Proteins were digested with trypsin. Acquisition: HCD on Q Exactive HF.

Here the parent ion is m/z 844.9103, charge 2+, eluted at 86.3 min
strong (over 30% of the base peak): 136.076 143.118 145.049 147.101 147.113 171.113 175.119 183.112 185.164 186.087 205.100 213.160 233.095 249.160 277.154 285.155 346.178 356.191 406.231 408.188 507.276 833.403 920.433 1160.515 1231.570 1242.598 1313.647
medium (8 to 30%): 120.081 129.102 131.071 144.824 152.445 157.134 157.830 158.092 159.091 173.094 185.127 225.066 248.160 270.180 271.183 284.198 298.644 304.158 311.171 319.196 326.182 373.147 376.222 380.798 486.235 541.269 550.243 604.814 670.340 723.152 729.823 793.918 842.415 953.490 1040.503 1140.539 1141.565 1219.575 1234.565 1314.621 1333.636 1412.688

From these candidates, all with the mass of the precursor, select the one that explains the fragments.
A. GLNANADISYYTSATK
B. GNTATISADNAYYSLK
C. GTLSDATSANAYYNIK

A, sequence GLNANADISYYTSATK. Matching the b and y ions to the spectrum gives 14 for A, 1 for B and 1 for C.

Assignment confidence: 99%
Peak labels: y1 = 147.113 | y2 = 248.160 | y3 = 319.196 | y4 = 406.231 | y5 = 507.276 | y6 = 670.340 | y7 = 833.403 | y8 = 920.433 | y11 = 1219.575 | y12 = 1333.636 | b2 = 171.113 | b3 = 285.155 | b4 = 356.191 | b6 = 541.269 | y1-H2O = 129.102 | a2 = 143.118 | Imm-Y = 136.076